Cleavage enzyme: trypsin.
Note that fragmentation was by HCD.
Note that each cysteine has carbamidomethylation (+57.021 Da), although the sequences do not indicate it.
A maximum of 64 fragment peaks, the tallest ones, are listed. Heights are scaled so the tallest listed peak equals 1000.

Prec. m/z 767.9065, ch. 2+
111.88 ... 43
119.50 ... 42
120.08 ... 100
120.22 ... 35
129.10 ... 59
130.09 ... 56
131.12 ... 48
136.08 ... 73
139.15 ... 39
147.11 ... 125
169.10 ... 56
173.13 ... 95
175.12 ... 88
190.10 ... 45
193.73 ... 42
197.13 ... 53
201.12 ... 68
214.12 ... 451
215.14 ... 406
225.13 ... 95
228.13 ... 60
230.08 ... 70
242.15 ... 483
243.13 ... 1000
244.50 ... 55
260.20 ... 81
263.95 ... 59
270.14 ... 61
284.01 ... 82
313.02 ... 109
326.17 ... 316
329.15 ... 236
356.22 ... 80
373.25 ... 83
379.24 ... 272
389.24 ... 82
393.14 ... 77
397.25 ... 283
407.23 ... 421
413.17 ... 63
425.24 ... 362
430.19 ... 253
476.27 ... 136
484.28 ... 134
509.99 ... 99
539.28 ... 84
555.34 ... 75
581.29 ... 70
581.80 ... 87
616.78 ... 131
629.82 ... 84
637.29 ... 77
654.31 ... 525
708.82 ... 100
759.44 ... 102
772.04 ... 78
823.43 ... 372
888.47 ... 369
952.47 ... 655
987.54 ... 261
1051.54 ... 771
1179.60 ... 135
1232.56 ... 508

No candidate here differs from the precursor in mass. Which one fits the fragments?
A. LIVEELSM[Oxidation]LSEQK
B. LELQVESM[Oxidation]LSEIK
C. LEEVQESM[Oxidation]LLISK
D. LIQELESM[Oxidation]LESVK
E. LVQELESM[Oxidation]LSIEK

Pick B, LELQVESM[Oxidation]LSEIK. The b and y ion matches total 1 for A, 11 for B, 2 for C, 3 for D and 5 for E.

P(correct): 0.99
Peak annotations: 129.10 y1-H2O, 130.09 y1-NH3, 147.11 y1, 215.14 a2, 225.13 b2-H2O, 243.13 b2, 260.20 y2, 356.22 b3, 389.24 y3, 476.27 y4, 484.28 b4, 581.29 y10-H2O 2+, 581.80 y10-H2O 2+ 13C, 823.43 y7, 888.47 y8-CH4SO, 952.47 y8, 987.54 y9-CH4SO, 1051.54 y9, 1179.60 y10